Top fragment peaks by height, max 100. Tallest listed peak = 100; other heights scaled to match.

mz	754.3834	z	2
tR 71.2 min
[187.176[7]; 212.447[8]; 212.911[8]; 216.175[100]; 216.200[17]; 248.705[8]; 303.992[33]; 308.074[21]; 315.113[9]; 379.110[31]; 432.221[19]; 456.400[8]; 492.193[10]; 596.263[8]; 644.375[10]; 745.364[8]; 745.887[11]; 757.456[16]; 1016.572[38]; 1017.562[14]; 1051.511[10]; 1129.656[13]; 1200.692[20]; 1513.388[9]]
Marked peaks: 308.074 (b2); 315.113 (b3-CH4SO); 379.110 (b3); 432.221 (y4); 492.193 (b4); 644.375 (y6); 757.456 (y7); 1016.572 (y10); 1129.656 (y11); 1200.692 (y12)
Peptide call: C[Carbamidomethyl]M[Oxidation]ALSTAILVGEAR (fairly high, 90%)
PTMs: carbamidomethylation on C1 and oxidation on M2
Calculated monoisotopic mass: 1506.7534 Da
Precursor error: -0.8 ppm
Intensity explained: 43%
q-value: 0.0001
Taxon: Danio rerio
Neutral mass: 1506.752 Da
Residues whose order the peaks leave open: C1-M2, S5-A7, L9-V10, G11-R14

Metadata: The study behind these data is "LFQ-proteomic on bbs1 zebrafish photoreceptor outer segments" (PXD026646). Origin (species): Danio rerio. Sample details: material: photoreceptor outer segments (retina); genotype: bbs1 knockout; time: adult, 5 months; extract: sucrose gradient enriched outer segments. The protease here was trypsin. The fragmentation method was HCD, and the measurements were made on Q Exactive HF.